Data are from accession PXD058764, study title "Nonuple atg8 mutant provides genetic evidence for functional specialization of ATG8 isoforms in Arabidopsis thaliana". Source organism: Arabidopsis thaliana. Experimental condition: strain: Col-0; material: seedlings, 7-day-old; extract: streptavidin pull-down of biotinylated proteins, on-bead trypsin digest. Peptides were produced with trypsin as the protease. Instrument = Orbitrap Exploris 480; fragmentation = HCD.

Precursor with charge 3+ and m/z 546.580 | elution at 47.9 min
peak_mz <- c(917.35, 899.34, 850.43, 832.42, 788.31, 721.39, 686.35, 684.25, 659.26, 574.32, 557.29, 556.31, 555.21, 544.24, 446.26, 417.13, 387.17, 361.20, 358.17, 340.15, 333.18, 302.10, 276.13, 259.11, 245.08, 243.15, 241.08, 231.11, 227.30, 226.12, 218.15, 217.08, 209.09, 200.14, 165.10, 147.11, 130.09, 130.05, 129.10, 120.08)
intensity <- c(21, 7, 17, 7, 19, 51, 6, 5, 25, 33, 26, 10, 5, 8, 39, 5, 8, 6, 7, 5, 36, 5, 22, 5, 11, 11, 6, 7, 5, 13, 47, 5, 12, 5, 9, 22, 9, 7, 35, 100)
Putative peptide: NKDGEDEEFQIDAK - 99%
PTMs: none | Matched intensity: 88% | Bonds covered: 11 of 13 | Order not shown by the fragments: N1-K2, G4-E5
Peak annotations: immonium F (120.08) | y(1)-H2O (129.10) | y(1)-NH3 (130.09) | y(1) (147.11) | y(2)-H2O (200.14) | ED-CO internal (217.08) | y(2) (218.15) | b(2)-NH3 (226.12) | b(2) (243.15) | ED internal (245.08) | FQ internal (276.13) | DGE internal (302.10) | y(3) (333.18) | b(3) (358.17) | y(6)(2+) (361.20) | DGED internal (417.13) | y(4) (446.26) | b(5) (544.24) | y(5)-H2O (556.31) | y(5)-NH3 (557.29) | y(5) (574.32) | b(6) (659.26) | y(6) (721.39) | b(7) (788.31) | y(7)-H2O (832.42) | y(7) (850.43) | b(8)-H2O (899.34) | b(8) (917.35)